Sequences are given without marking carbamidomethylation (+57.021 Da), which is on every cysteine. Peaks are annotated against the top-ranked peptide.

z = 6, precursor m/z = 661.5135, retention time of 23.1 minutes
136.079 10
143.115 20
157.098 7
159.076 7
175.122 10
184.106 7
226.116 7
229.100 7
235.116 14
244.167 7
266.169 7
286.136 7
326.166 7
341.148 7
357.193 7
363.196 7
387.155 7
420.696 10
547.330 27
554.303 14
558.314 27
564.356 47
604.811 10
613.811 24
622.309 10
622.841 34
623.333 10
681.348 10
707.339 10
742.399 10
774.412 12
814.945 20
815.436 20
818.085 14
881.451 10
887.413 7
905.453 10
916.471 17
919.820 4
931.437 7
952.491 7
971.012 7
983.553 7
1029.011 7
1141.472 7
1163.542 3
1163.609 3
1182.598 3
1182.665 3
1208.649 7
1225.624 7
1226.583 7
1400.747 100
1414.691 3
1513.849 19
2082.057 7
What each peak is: 175.122 -> y1 +R | 558.314 -> y9^2+ | 622.841 -> y10^2+ +E | 1400.747 -> y12 +GV | 1513.849 -> y13 +L | 814.945 -> y14^2+ +D | 2082.057 -> y18 | 815.436 -> y21^3+ +PHK | 554.303 -> b10^2+ | 1208.649 -> b11 +T | 604.811 -> b11^2+ | 143.115 -> a2 | 157.098 -> int GV | 341.148 -> int PQD
Suggested sequence: AVSHTIRDNLTPNTPHKPMPQDLGVESIENLDRLR
Estimated confidence: strong
Alternative assignments: -
Modifications: none | Intensity explained: 43% | Backbone bonds with an ion: 10 of 34 | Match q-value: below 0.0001 | Measured neutral mass: 3963.037 Da | Order not fixed by the main ion series: A1-L10, P12-T14, P15-K17, P18-Q21, G24-V25, S27-L34

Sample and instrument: The sample: organism: Schwanniomyces etchellsii; strain: CECT 11406; material: yeast cells. Peptides were generated by digestion with trypsin. Data were collected on TripleTOF 6600+.